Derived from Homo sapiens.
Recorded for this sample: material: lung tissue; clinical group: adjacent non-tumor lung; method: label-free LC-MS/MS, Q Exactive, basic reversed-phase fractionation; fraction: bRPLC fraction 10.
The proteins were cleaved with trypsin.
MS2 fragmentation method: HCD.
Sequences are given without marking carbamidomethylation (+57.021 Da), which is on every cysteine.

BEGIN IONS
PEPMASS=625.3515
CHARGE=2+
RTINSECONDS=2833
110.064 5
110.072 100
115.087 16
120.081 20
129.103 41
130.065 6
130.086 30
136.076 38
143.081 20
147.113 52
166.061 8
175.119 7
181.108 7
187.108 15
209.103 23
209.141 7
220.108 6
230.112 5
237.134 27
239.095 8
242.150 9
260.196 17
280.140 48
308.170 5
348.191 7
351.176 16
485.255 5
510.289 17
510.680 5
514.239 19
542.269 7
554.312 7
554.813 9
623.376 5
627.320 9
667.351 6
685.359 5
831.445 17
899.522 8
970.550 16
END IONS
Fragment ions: 147.11 is y1 +K, 260.20 is y2 +L, 510.29 is y4 +SY, 623.38 is y5 +I, 899.52 is y7 +YI, 970.55 is y8 +A, 554.31 is y9²⁺ +H, 143.08 is b1 +(+43.01)-V, 280.14 is b2 +H, 351.18 is b3 +A, 514.24 is b4 +Y, 627.32 is b5 +I, 129.10 is y1-H2O, 130.09 is y1-NH3, 115.09 is a1, 181.11 is int HA-CO, 209.10 is int HA, 348.19 is int AYI, 110.07 is immonium H, 136.08 is immonium Y, 554.81 is y9²⁺ M+1
Top hit: (+43.01)-VHAYIISYLK
ID confidence: 99%
Other contenders: none in contention
Mods: carbamylation on the N-terminus
Molecular formula: C60H92N14O15
Calculated monoisotopic mass: 1248.6867 Da
Mass error: +1.4 ppm
Matched intensity: 74%
Order taken from the database: S7-Y8